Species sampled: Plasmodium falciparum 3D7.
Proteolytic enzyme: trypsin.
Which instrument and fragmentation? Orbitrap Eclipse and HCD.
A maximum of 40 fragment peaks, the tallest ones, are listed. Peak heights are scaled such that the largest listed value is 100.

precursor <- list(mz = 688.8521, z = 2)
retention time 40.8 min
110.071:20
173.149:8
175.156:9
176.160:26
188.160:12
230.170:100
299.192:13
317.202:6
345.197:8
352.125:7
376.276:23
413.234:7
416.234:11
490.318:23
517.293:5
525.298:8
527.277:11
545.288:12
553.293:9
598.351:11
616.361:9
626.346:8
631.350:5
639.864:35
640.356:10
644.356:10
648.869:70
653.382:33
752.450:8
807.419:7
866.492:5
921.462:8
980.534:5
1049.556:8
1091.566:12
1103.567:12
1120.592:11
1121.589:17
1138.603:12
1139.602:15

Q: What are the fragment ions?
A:
- tag ion, 230.170
- y1, 376.276
- b2-H3PO4, 413.234
- y2, 490.318
- b3-H3PO4, 527.277
- b4-H3PO4, 626.346
- prec-H3PO4++, 639.864
- y3, 653.382
- y4, 752.450
- y5, 866.492
- y6, 980.534

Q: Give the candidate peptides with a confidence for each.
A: (+229.16)-S(+79.97)NNVYNK(+229.16) (prob. 99%)